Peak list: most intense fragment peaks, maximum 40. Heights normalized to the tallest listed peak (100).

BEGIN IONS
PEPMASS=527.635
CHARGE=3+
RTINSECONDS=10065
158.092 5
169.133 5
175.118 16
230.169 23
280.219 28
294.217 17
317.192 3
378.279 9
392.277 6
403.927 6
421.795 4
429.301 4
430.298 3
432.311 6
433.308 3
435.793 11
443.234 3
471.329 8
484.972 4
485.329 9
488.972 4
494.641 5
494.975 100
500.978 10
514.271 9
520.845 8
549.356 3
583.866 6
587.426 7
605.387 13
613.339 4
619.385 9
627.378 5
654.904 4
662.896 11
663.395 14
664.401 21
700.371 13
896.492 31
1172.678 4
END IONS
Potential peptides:
1) (+229.16)-K(+229.16)PVSVAGS(+79.97)AAR, probability 99%
Modifications: a TMT 6/10/11-plex tag on the N-terminus, a TMT 6/10/11-plex tag on K1 and phosphorylation on S8 | Elemental formula: C60[13C]8H120N17[15N]2O21P | Explained intensity: 63% | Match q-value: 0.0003 | Species: Chlamydomonas reinhardtii
Assigned peaks:
| m/z | ion |
|---|---|
| 175.118 | y1 |
| 317.192 | y3 |
| 587.426 | b1 |
| 294.217 | b1^2 |
| 392.277 | b3^2 |
| 435.793 | b4^2 |
| 485.329 | b5^2 |
| 520.845 | b6^2 |
| 549.356 | b7^2 |
| 158.092 | y1-NH3 |
| 443.234 | y5-H3PO4 |
| 514.271 | y6-H3PO4 |
| 613.339 | y7-H3PO4 |
| 700.371 | y8-H3PO4 |
| 896.492 | y10-H3PO4 |
| 583.866 | b8-H3PO4^2 |
| 619.385 | b9-H3PO4^2 |
| 654.904 | b10-H3PO4^2 |
| 494.975 | p-H3PO4^3 |
| 230.169 | cleaved tag |

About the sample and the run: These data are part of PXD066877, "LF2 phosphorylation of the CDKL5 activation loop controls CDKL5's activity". The sample originates from Chlamydomonas reinhardtii. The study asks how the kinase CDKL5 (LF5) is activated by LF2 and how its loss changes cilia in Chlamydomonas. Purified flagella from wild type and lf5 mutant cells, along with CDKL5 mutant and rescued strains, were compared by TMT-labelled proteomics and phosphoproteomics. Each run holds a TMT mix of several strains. The proteins had been digested by trypsin. Peptide fragmentation: HCD.